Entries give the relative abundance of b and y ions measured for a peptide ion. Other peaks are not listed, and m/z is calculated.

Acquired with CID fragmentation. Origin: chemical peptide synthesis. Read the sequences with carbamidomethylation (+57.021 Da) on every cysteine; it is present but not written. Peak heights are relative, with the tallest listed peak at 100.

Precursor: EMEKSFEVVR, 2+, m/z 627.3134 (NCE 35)
175.119 1 y1
261.090 4 b2
274.187 4 y2
303.134 2 b5++
325.187 1 y5++
373.256 21 y3
390.133 3 b3
432.751 12 y7++
441.189 4 b7++
497.272 14 y8++
502.298 14 y4
518.228 9 b4
540.258 3 b9++
562.792 24 y9++
605.260 26 b5
649.367 27 y5
736.399 100 y6
752.328 7 b6
864.494 31 y7
881.371 4 b7
980.439 4 b8
993.536 19 y8
1079.508 7 b9
1124.577 3 y9

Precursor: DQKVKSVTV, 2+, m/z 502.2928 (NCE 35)
219.134 25 y2
244.093 26 b2
267.168 1 y5++
300.179 1 b5++
318.202 1 y3
372.188 10 b3
380.750 11 y7++
393.229 2 b7++
405.234 3 y4
443.753 24 b8++
444.779 100 y8++
471.256 22 b4
533.329 26 y5
599.351 7 b5
632.398 39 y6
686.383 2 b6
760.493 42 y7
785.452 23 b7
886.499 5 b8
888.551 1 y8

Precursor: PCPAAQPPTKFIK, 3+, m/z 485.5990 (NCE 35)
147.113 1 y1
258.091 18 b2
260.197 1 y2
268.184 1 y4++
355.143 1 b3
367.234 1 y6++
407.265 5 y3
415.760 16 y7++
426.181 2 b4
479.790 2 y8++
497.218 3 b5
515.308 2 y9++
535.360 1 y4
550.827 2 y10++
598.300 2 b11++
599.353 100 y11++
625.276 5 b6
636.408 16 y5
654.842 2 b12++
679.368 5 y12++
722.329 1 b7
733.461 3 y6
819.382 1 b8
830.513 10 y7
920.429 1 b9
958.572 1 y8
1029.609 1 y9
1048.524 1 b10
1100.646 1 y10
1195.593 1 b11

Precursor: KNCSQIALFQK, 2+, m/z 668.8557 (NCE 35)
243.145 4 b2
275.171 21 y2
360.226 1 y6++
366.179 1 b6++
401.697 1 b7++
403.176 3 b3
422.240 52 y3
424.255 1 y7++
458.239 3 b8++
467.771 1 y8++
490.208 6 b4
531.774 2 b9++
535.324 40 y4
547.787 3 y9++
595.803 5 b10++
604.808 17 y10++
606.361 62 y5
618.266 9 b5
719.445 23 y6
731.350 26 b6
802.388 30 b7
847.504 13 y7
915.472 75 b8
934.536 43 y8
1062.540 49 b9
1094.566 41 y9
1190.599 30 b10
1208.609 100 y10

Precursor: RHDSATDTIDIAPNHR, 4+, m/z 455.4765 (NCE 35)
137.070 1 b3+++
147.587 1 b2++
156.593 1 y2++
166.080 1 b4+++
175.096 2 y4+++
175.119 2 y1
205.101 6 b3++
213.614 1 y3++
223.442 1 b6+++
248.617 12 b4++
262.140 39 y4++
284.135 9 b5++
294.167 4 b2
295.467 2 b8+++
297.659 15 y5++
312.178 6 y2
312.507 6 y8+++
333.161 1 b9+++
334.659 6 b6++
346.189 2 y9+++
354.201 22 y6++
371.504 4 b10+++
392.173 14 b7++
409.194 11 b3
409.198 11 b11+++
411.714 15 y7++
418.214 8 y11+++
426.221 6 y3
432.877 5 b12+++
441.893 4 y12+++
442.696 21 b8++
465.228 2 b13+++
468.257 11 y8++
470.904 1 y13+++
496.226 5 b4
499.239 7 b9++
509.246 1 y14+++
518.780 13 y9++
523.274 100 y4
554.933 1 y15+++
556.752 87 b10++
567.263 16 b5
576.294 19 y10++
594.311 20 y5
613.294 21 b11++
626.818 19 y11++
648.813 12 b12++
662.336 12 y12++
668.311 3 b6
697.339 2 b13++
705.852 9 y13++
707.395 7 y6
754.360 1 b14++
763.366 1 y14++
783.338 3 b7
822.422 6 y7
884.386 2 b8
935.506 1 y8
997.470 1 b9
1112.497 2 b10

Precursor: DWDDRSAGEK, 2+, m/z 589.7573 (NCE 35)
246.127 1 y5++
276.155 1 y2
302.114 5 b2
324.177 3 y6++
333.177 3 y3
381.691 26 y7++
388.154 1 b6++
404.214 2 y4
417.140 3 b3
423.672 1 b7++
439.204 7 y8++
452.183 1 b8++
491.246 4 y5
516.705 1 b9++
532.167 100 b4
532.244 100 y9++
647.347 14 y6
688.269 2 b5
762.374 10 y7
775.301 1 b6
846.338 5 b7
877.401 11 y8
903.359 4 b8
1032.402 17 b9
1063.480 1 y9